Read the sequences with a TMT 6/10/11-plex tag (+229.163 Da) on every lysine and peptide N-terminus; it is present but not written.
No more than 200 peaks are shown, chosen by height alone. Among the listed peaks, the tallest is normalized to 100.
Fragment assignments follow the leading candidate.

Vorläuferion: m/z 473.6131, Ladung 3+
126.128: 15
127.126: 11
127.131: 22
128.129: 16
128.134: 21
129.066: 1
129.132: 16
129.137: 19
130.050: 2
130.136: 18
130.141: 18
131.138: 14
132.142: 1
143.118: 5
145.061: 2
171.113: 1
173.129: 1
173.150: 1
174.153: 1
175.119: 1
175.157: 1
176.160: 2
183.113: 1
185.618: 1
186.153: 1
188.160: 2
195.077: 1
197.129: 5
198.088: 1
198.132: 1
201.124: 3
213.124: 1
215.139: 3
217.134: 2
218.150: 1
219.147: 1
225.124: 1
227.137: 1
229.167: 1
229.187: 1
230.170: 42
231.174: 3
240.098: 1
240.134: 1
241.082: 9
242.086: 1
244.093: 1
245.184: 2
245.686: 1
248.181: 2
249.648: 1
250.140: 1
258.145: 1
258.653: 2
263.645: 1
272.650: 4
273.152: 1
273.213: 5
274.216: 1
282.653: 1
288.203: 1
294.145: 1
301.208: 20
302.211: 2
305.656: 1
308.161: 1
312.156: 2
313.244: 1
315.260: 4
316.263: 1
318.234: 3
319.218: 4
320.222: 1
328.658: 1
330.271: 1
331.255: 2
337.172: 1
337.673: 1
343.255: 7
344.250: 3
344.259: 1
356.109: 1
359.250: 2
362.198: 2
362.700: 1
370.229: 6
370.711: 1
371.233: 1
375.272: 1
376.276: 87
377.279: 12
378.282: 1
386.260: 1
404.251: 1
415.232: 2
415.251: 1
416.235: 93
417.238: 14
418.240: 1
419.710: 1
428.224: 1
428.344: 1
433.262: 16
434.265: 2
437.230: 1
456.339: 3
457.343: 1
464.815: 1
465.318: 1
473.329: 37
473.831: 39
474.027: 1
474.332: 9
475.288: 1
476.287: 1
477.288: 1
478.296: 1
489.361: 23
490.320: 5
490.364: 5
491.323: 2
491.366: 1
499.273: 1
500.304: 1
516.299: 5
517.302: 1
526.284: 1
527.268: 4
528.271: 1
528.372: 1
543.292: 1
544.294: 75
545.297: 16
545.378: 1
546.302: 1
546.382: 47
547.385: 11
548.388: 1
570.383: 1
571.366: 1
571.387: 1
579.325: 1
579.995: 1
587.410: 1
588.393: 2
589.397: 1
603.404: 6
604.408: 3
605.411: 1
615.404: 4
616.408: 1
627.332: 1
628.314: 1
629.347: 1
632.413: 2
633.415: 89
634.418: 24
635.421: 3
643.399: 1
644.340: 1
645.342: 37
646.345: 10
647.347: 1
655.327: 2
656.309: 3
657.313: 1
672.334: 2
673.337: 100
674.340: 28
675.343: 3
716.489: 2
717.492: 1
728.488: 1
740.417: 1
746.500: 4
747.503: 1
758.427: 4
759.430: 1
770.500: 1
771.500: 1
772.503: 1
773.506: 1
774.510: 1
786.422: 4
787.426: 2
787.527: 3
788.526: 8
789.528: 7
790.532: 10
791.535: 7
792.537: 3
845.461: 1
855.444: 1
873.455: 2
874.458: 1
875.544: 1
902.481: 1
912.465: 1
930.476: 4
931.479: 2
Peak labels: {"376.28": "y(1)", "489.36": "y(2)", "245.18": "y(2)²⁺", "546.38": "y(3)", "633.42": "y(4)", "746.50": "y(5)", "875.54": "y(6)", "301.21": "b(1)", "416.24": "b(2)", "544.29": "b(3)", "673.34": "b(4)", "786.42": "b(5)", "873.46": "b(6)", "930.48": "b(7)", "359.25": "y(1)-NH3", "528.37": "y(3)-H2O", "615.40": "y(4)-H2O", "728.49": "y(5)-H2O", "526.28": "b(3)-H2O", "527.27": "b(3)-NH3", "655.33": "b(4)-H2O", "656.31": "b(4)-NH3", "855.44": "b(6)-H2O", "912.47": "b(7)-H2O", "273.21": "a(1)", "516.30": "a(3)", "645.34": "a(4)", "758.43": "a(5)", "845.46": "a(6)", "902.48": "a(7)", "143.12": "GL-CO internal", "145.06": "SG internal", "171.11": "GL internal", "173.13": "IS-CO internal", "183.11": "IS-H2O internal", "201.12": "IS internal", "240.13": "ISG-H2O internal", "244.09": "DQ internal", "258.15": "ISG internal", "230.17": "tag ion", "126.13": "reporter", "127.13": "reporter", "127.13": "reporter", "128.13": "reporter", "128.13": "reporter", "129.13": "reporter", "129.14": "reporter", "130.14": "reporter", "130.14": "reporter", "131.14": "reporter", "132.14": "reporter iso1", "231.17": "tag ion iso1", "245.69": "y(2)²⁺ iso1", "274.22": "a(1) iso1", "302.21": "b(1) iso1", "377.28": "y(1) iso1", "378.28": "y(1) iso2", "417.24": "b(2) iso1", "418.24": "b(2) iso2", "490.36": "y(2) iso1", "491.37": "y(2) iso2", "517.30": "a(3) iso1", "528.27": "b(3)-NH3 iso1", "545.30": "b(3) iso1", "546.30": "b(3) iso2", "547.39": "y(3) iso1", "548.39": "y(3) iso2", "616.41": "y(4)-H2O iso1", "634.42": "y(4) iso1", "635.42": "y(4) iso2", "646.35": "a(4) iso1", "647.35": "a(4) iso2", "657.31": "b(4)-NH3 iso1", "674.34": "b(4) iso1", "675.34": "b(4) iso2", "747.50": "y(5) iso1", "759.43": "a(5) iso1", "787.43": "b(5) iso1", "874.46": "b(6) iso1", "931.48": "b(7) iso1"}
Top hit: ADQEISGLK
Match confidence: high
Runners-up: nothing close
Formula: C56[13C]8H109N13[15N]2O20; Monoisotopic mass: 1417.8182 Da; Mass error: -0.5 ppm; Backbone bonds with an ion: 8 of 8; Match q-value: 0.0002

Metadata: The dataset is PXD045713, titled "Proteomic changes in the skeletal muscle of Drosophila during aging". The biological source of the sample is Drosophila melanogaster. Sample details: run type: fraction series; strain: w1118; material: thorax (skeletal muscle), male; mixed conditions: age 1 week and 8 weeks; fraction: 10. Proteolysis was carried out with trypsin. Precursors were fragmented using HCD; instrument: Orbitrap Fusion.